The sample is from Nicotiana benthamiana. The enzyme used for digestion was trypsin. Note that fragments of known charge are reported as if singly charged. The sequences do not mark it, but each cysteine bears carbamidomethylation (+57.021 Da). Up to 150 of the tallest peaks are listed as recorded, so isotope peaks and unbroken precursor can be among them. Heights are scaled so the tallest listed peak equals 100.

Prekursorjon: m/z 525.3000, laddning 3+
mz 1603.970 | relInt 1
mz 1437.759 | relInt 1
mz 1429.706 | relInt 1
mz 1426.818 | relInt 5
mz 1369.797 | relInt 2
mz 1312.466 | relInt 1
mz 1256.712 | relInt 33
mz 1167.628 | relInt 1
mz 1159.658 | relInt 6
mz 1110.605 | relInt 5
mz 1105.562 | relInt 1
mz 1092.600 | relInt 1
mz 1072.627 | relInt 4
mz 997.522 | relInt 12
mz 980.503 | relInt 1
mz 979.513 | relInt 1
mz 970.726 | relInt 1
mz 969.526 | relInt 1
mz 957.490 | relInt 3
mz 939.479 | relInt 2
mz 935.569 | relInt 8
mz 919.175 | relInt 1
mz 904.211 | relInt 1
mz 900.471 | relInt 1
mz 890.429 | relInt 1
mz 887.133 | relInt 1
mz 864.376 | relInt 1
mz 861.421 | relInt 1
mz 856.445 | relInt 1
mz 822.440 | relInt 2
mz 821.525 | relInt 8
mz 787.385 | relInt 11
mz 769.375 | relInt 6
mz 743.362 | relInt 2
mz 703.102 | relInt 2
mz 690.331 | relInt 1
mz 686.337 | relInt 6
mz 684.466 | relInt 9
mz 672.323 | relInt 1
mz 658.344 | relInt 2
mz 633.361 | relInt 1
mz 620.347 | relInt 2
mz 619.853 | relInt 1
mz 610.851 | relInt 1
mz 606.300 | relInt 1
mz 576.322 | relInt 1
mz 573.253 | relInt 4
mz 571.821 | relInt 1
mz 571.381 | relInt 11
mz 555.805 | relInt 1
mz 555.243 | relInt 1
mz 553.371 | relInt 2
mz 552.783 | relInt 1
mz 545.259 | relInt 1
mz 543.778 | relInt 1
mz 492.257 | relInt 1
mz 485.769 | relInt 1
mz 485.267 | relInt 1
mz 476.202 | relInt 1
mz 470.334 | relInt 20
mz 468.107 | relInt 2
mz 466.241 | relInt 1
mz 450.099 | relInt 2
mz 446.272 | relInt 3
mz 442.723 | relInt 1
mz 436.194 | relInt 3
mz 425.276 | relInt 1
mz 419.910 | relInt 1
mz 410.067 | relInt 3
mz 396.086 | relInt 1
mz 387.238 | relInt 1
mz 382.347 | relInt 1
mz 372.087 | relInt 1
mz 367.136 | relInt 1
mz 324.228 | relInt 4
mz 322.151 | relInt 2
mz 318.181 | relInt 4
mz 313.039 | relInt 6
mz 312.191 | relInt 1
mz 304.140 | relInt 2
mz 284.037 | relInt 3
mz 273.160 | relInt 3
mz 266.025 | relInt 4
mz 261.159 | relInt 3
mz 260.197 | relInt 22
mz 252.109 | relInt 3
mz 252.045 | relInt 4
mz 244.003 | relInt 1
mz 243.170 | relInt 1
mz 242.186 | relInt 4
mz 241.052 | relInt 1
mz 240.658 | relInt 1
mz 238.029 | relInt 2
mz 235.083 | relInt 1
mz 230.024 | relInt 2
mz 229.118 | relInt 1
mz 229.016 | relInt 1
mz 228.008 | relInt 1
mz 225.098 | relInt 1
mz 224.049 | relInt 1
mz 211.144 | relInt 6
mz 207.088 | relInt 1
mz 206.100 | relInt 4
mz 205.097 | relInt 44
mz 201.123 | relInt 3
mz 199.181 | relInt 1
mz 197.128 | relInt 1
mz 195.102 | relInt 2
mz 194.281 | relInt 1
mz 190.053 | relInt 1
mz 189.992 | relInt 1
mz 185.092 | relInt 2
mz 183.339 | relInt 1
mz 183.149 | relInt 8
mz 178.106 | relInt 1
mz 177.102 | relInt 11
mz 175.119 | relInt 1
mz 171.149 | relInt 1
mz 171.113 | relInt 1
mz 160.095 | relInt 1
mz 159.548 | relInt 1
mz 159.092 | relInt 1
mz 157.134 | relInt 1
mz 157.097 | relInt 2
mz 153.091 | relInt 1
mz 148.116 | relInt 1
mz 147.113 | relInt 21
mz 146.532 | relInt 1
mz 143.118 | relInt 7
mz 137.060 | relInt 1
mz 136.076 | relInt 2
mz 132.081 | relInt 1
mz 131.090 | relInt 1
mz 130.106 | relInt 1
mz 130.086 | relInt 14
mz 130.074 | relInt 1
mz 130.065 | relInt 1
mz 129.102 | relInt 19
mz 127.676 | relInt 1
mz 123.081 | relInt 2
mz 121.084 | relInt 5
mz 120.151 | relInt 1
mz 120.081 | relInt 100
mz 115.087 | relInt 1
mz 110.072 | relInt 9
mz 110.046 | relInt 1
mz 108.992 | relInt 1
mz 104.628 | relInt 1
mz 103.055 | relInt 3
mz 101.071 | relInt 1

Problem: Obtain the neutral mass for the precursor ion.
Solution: 1572.878 Da, found by subtracting 1.00728 from the m/z and multiplying the difference by 3.

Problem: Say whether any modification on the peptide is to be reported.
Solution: None to report.

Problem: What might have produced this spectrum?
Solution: FGLPSHNHLTPILK, 0.99

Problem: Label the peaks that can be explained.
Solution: 110.072 (imm(H)); 120.081 (imm(F)); 121.084 (imm(F) iso1); 129.102 (y1-H2O); 130.086 (y1-NH3); 131.090 (y1-NH3 iso1); 143.118 (internal GL-CO); 147.113 (y1); 148.116 (y1 iso1); 157.097 (internal PS-CO); 171.113 (internal GL); 177.102 (a2); 178.106 (a2 iso1); 183.149 (internal LP-CO); 185.092 (internal PS); 205.097 (b2); 206.100 (b2 iso1); 207.088 (internal SH-H2O); 211.144 (internal LP); 225.098 (internal SH); 242.186 (y2-H2O); 243.170 (y2-NH3); 252.109 (internal HN); 260.197 (y2); 304.140 (internal PSH-H2O); 312.191 (internal LTP); 318.181 (b3); 322.151 (internal PSH); 324.228 (internal PIL); 425.276 (internal LTPI); 436.194 (internal PSHN); 466.241 (internal NHLT); 470.334 (y4); 476.202 (internal SHNH); 543.778 (b10-H2O++); 552.783 (b10++); 553.371 (y5-H2O); 571.381 (y5); 571.821 (y10-NH3++); 573.253 (internal PSHNH); 619.853 (y11-H2O++); 620.347 (y11-NH3++); 684.466 (y6); 686.337 (internal PSHNHL); 821.525 (y7); 890.429 (b8); 935.569 (y8); 1072.627 (y9); 1159.658 (y10); 1256.712 (y11); 1369.797 (y12); 1426.818 (y13)

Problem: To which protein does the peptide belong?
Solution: ABC transporter F family member 4-like (LOC104220338, A0A1U7VNL0, Nicotiana sylvestris), residues 608 to 621 (other genes whose proteins hold it: 3).

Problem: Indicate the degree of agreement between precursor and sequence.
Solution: Taking 525.2998 as the calculated m/z, the error equals +0.3 ppm.

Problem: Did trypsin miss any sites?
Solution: No missed cleavages.

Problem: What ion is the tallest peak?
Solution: m/z 120.081 represents imm(F), namely the immonium ion of phenylalanine.